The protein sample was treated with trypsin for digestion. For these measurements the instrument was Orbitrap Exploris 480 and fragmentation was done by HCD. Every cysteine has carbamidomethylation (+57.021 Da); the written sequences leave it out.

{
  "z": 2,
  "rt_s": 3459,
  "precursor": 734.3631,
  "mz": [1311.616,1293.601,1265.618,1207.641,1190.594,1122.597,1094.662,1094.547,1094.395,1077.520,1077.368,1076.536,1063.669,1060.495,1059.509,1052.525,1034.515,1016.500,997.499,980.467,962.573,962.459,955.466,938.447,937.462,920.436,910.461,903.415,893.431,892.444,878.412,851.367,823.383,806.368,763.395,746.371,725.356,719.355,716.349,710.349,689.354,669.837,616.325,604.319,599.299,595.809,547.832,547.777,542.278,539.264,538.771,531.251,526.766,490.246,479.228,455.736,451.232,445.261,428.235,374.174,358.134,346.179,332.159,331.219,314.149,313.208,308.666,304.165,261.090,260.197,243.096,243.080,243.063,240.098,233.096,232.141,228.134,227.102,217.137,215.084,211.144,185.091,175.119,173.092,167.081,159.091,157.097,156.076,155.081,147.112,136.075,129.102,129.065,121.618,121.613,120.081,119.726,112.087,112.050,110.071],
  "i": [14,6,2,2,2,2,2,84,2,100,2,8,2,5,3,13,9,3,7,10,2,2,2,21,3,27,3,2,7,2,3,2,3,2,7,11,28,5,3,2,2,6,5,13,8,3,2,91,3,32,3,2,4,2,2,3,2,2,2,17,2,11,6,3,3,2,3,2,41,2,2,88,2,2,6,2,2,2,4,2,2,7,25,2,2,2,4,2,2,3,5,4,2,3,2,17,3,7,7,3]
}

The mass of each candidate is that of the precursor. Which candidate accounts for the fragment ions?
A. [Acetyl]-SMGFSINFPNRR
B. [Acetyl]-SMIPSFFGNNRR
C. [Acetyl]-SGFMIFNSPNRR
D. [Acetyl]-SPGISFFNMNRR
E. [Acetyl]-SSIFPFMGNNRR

B
Series b and y, matched ions: 8 for A, 16 for B, 5 for C, 6 for D and 6 for E.

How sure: 99%
Peak assignments: Imm-R-NH3 (112.087); Imm-F (120.081); PS-CO internal (157.097); PS-H2O internal (167.081); y1 (175.119); PS internal (185.091); IP internal (211.144); a2 (233.096); b2-H2O (243.080); b2 (261.090); y2-H2O (313.208); PSF-H2O internal (314.149); y2 (331.219); PSF internal (332.159); a3 (346.179); b3 (374.174); y3-NH3 (428.235); y3 (445.261); y7 2+ (455.736); PSFF internal (479.228); y8-H2O 2+ (490.246); y9-H2O 2+ (538.771); y9-NH3 2+ (539.264); y4-NH3 (542.278); y9 2+ (547.777); y10-NH3 2+ (595.809); y5-NH3 (599.299); y10 2+ (604.319); y5 (616.325); y11 2+ (669.837); parent-H2O 2+ (725.356); y6-NH3 (746.371); y6 (763.395); y7-NH3 (893.431); y7 (910.461); y8-NH3 (980.467); y8 (997.499); y9-H2O (1076.536); y9-NH3 (1077.520); y9 (1094.547); y10-NH3 (1190.594); y10 (1207.641); b11 (1293.601)